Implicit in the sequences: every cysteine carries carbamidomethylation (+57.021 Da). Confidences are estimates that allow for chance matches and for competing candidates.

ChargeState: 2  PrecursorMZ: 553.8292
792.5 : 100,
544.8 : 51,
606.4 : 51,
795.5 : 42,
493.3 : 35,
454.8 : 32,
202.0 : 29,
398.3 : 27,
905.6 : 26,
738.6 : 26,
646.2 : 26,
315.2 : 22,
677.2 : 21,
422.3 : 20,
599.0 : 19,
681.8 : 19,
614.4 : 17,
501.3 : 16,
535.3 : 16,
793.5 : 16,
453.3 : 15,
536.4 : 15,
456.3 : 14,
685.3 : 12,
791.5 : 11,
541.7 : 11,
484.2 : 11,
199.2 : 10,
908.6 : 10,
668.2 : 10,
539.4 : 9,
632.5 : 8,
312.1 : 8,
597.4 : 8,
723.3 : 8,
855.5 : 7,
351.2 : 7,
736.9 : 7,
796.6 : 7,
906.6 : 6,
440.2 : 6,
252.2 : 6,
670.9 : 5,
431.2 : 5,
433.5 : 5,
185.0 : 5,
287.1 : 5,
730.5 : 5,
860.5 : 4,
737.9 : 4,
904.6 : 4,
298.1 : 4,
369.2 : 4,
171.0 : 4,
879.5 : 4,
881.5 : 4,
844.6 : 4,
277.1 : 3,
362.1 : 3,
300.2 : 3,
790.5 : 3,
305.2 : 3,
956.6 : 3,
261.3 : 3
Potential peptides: {"SNIWLAAVTK[+4.0251]": "99%"}
Modifications: a SILAC label on K10
Molecular formula: C51H79[2H]4N13O14
Monoisotopic mass: 1105.6434 Da
Precursor error: +0.4 ppm
Share of listed intensity explained: 52%
Backbone bonds with an ion: 8 of 9
From protein: AP-2 complex subunit mu (AP2M1, Q96CW1)
Position in protein: 61-70
Species: Homo sapiens
Neutral mass: 1105.644 Da
Fragment assignments:
ion	m/z
y_7+	792.5
parent-H2O++	544.8
y_6+	606.4
y_5+	493.3
b_2+	202.0
y_8+	905.6
b_3+	315.2
y_4+	422.3
b_5+	614.4
b_4+	501.3
y_7+ iso1	793.5
y_8++	453.3
b_6+	685.3
b_4-NH3+	484.2
b_5-NH3+	597.4
b_8+	855.5
y_3+	351.2
y_8+ iso1	906.6
y_2+	252.2
b_2-NH3+	185.0
a_3+	287.1
b_3-NH3+	298.1
b_9+	956.6

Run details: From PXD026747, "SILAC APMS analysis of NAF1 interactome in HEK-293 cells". Source organism: Homo sapiens. Sample conditions: strain: Flp-In T-REx 293; material: cells; time: 3 h induction. Digestion enzyme: trypsin. Instrument | LTQ Orbitrap Elite. Fragment masses are of low resolution, good to about 0.5 m/z.